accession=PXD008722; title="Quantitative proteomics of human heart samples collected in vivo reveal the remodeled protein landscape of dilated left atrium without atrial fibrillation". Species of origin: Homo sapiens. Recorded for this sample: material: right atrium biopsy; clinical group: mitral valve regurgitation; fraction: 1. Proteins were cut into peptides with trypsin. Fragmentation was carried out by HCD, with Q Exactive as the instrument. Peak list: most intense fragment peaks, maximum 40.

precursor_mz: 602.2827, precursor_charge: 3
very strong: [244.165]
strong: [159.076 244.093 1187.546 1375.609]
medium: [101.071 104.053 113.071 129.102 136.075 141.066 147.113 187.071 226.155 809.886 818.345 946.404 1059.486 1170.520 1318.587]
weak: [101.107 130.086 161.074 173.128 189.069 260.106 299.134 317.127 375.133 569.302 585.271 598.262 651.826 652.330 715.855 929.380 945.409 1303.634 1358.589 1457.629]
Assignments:
* 101.071 = imm(Q)
* 101.107 = imm(K)
* 104.053 = imm(M)
* 129.102 = y1-H2O
* 130.086 = y1-NH3
* 136.075 = imm(Y)
* 147.113 = y1
* 159.076 = a2
* 161.074 = GM-CO internal
* 187.071 = b2
* 189.069 = GM internal
* 226.155 = y2-H2O
* 244.093 = b3
* 244.165 = y2
* 260.106 = MQ internal
* 317.127 = GMQ internal
* 375.133 = b4
* 598.262 = b6-H2O
* 651.826 = y10^2+
* 652.330 = y10^2+ 13C
* 715.855 = y11^2+
* 809.886 = y13^2+
* 946.404 = b9-H2O
ID: DAGMQLQGYRYYDPK
Conf.: 90%
Alternative assignments: none
Formula: C80H117N21O25S; Theoretical neutral mass: 1803.8250 Da; Intensity explained: 68%; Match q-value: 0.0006; Protein: Aspartate aminotransferase, mitochondrial (GOT2, P00505); Protein positions: 171-185; Residues the ladder does not order: D1-A2, L6-D13